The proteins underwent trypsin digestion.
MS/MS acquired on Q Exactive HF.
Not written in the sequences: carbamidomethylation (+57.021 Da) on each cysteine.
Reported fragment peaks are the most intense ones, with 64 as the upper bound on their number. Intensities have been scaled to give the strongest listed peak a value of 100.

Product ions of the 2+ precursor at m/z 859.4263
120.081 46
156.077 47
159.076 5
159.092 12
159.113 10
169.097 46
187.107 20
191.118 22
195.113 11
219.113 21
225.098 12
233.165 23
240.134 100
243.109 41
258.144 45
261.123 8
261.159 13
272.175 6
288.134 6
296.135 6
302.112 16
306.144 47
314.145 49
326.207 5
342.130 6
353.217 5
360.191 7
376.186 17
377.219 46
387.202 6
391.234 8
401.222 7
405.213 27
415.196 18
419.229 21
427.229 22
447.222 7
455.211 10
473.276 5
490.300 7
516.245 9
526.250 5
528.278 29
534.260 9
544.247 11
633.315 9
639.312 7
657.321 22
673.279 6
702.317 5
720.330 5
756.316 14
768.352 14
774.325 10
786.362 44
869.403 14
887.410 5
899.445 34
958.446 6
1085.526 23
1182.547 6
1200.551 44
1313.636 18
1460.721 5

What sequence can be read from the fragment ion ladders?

At charge 2+, a precursor m/z of 859.4263 gives a neutral mass of 1716.838 Da.

y series read C-terminus first; origin at water plus a proton (19.018):
y1 156.077: +137.059 = H
y2 243.109: +87.032 = S
y3 314.145: +71.036 = A
y4 427.229: +113.084 = L/I
y5 528.278: +101.049 = T
y6 657.321: +129.043 = E
y7 786.362: +129.041 = E
y8 899.445: +113.083 = L/I
y9 1085.526: +186.081 = W
y10 1200.551: +115.025 = D
y11 1313.636: +113.085 = L/I
The whole peptide (MH+) lies 404.21 above the last y ion, matching a gap (residues unknown)

b ladder from the N-terminus, baseline proton = 1.007:
b2 187.107: +186.100 = tentatively S + V, order unknown
b3 258.144: +71.037 = A
b4 405.213: +147.069 = F

Together the steps give [gap 186.100]AFLDWLEETLASH, with each open stretch written as its mass. Each L may be isoleucine.

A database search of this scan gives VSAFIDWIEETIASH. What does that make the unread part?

186.100: VS, 186.100 by calculation
Peptide mass: 1716.836 Da (calculated).

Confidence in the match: 0.99
What each peak is:
imm(F)	120.081
y1	156.077
SA internal	159.076
imm(W)	159.092
a2	159.113
b2-18	169.097
b2	187.107
AF-28 internal	191.118
AF internal	219.113
y2-18	225.098
FI-28 internal	233.165
b3-18	240.134
y2	243.109
b3	258.144
FI internal	261.159
SAF-18 internal	288.134
y3-18	296.135
DW internal	302.112
SAF internal	306.144
y3	314.145
FID internal	376.186
a4	377.219
b4-18	387.202
b4	405.213
IDW internal	415.196
SAFI internal	419.229
y4	427.229
AFID internal	447.222
y5	528.278
y9-18^2+	534.260
y6-18	639.312
y6	657.321
y7-18	768.352
y7	786.362
y8	899.445
y9	1085.526
y10-18	1182.547
y10	1200.551
y11	1313.636